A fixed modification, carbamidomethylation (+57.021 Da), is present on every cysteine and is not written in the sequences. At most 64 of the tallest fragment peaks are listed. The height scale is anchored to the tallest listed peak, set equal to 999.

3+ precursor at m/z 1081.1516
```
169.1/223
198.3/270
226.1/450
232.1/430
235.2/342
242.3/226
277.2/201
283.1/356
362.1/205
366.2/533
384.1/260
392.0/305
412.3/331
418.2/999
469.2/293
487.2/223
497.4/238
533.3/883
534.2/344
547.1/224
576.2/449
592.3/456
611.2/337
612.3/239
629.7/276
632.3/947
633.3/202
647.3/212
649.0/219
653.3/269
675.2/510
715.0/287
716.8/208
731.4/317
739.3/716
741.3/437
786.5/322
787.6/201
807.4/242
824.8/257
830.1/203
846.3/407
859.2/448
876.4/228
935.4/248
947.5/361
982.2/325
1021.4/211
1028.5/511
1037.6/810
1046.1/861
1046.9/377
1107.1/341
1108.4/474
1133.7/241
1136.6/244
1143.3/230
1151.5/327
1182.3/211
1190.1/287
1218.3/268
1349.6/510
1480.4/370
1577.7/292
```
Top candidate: YALDEM[Oxidation]PTTLPQGTINMNQCTDVVDGEGR
Match probability: 0.99
PTMs: oxidation on M6
Precursor error: -1.3 ppm
Explained intensity: 42%
Protein match: Myosin phosphatase Rho-interacting protein (MPRIP, Q6WCQ1)
Measured neutral mass: 3240.433 Da
Peak labels:
- y2, 232.1
- b2, 235.2
- y7++, 366.2
- y4, 418.2
- b8++, 469.2
- y5, 533.3
- y5 iso1, 534.2
- b5, 592.3
- y6, 632.3
- y6 iso1, 633.3
- y7, 731.4
- b6, 739.3
- b15++, 824.8
- y8, 846.3
- y9, 947.5
- b9-NH3, 1021.4
- y19++, 1046.1
- b10, 1151.5
- y12, 1349.6
- y13, 1480.4

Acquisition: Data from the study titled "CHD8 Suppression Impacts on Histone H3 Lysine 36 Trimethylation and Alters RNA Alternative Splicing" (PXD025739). Species sampled: Homo sapiens. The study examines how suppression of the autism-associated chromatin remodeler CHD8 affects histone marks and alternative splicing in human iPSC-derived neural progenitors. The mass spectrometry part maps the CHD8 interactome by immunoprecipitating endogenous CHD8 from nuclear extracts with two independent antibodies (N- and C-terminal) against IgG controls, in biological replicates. Experimental condition: strain: iPSC-derived neural progenitor line GM8330-8; material: nuclear fraction; treatment: CHD8 immunoprecipitation (antibody NB100-60418, C-terminal); extract: co-immunoprecipitate, in-gel trypsin digest. Proteins were cut into peptides with trypsin. Which instrument and fragmentation? Orbitrap Fusion and HCD. MS2 resolution: low (0.5 m/z tolerance).